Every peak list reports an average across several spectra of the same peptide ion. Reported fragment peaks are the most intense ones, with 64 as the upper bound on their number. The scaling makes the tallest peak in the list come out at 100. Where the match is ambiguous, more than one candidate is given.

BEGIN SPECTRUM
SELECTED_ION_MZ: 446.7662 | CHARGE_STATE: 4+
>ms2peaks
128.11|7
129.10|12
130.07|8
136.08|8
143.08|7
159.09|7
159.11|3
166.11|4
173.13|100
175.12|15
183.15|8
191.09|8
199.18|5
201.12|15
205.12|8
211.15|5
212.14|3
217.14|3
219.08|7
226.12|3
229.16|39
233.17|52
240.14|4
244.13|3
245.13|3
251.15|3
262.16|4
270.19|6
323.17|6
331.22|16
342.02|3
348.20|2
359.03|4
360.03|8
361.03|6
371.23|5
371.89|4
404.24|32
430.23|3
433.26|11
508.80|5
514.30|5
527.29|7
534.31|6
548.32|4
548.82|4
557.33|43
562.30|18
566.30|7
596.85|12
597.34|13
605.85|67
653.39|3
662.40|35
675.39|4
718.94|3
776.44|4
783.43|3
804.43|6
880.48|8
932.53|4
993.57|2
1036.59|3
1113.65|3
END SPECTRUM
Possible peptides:
- SIFILPPSKIELDRR, near certain
Molecular formula: C82H138N22O22
Explained intensity: 55%
Protein's organism: Escherichia coli
Residues the ladder does not order: S1-I2, S8-D13
Fragment ions: 175.12: y(1), 331.22: y(2), 166.11: y(2)(2+), 508.80: y(8)(2+), 1113.65: y(9), 557.33: y(9)(2+), 371.89: y(9)(3+), 605.85: y(10)(2+), 404.24: y(10)(3+), 662.40: y(11)(2+), 718.94: y(12)(2+), 201.12: b(2), 348.20: b(3), 548.32: y(9)-H2O(2+), 548.82: y(9)-NH3(2+), 596.85: y(10)-H2O(2+), 597.34: y(10)-NH3(2+), 173.13: a(2), 183.15: int LP-CO, 211.15: int LP, 371.23: int KIE

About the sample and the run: Organism(s): Escherichia coli. Spectra were acquired by HCD fragmentation.